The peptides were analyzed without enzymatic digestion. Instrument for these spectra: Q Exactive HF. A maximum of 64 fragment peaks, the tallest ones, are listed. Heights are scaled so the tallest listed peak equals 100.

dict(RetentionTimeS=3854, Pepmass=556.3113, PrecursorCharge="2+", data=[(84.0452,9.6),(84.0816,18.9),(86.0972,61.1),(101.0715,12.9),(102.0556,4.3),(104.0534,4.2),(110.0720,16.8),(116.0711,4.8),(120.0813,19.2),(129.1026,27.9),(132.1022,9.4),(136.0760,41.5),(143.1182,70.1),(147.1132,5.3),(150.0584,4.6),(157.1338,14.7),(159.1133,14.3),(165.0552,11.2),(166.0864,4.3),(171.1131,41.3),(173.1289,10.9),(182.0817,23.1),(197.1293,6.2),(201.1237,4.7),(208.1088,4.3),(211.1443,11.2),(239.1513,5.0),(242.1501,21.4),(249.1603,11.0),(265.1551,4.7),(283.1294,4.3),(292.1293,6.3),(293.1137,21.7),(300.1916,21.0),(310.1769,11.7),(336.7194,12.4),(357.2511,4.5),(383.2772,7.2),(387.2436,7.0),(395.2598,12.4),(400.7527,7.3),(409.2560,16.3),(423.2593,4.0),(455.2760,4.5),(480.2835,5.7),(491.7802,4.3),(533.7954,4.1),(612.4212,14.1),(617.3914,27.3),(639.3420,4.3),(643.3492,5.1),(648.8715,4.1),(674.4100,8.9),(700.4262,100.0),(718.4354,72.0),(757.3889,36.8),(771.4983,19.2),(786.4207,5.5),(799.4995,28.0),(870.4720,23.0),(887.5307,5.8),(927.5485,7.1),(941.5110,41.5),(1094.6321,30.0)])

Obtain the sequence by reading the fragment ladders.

The precursor at m/z 556.3113 with charge 2+ has a neutral mass of 1110.608 Da.

y series, C-terminal end first, starting from the mass of water plus a proton (19.018):
y1 147.1132: +128.0954 = K
y2 310.1769: +163.0637 = Y
y3 423.2593: +113.0824 = L/I
y4 480.2835: +57.0242 = G
y5 643.3492: +163.0657 = Y
y6 757.3889: +114.0397 = N
y7 870.4720: +113.0831 = L/I
y8 941.5110: +71.0390 = A
End of the y ladder to MH+: 170.10 = a gap that may be A + V, or G + L/I (this step gives no order)

b-ion ladder, read starting at the N-terminus, from a single proton (1.007):
b2 171.1131: +170.1058 = a gap that may be A + V, or G + L/I (this step gives no order)
b3 242.1501: +71.0370 = A

Partial sequence: <170.1058>ALNYGLYK. Leu and Ile weigh the same, so both are written L.

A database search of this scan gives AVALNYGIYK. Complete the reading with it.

The gap of 170.1058 is AV, calculated 170.106.
Its calculated mass is 1110.607 Da, and the precursor gives 1110.608.

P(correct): 99%
Fragment annotation:
84.08  immonium K-NH3
86.10  immonium L/I
129.10  y1-H2O
136.08  immonium Y
143.12  a2
147.11  y1
171.11  b2
242.15  b3
310.18  y2
423.26  y3
480.28  y4
643.35  y5
757.39  y6
870.47  y7
941.51  y8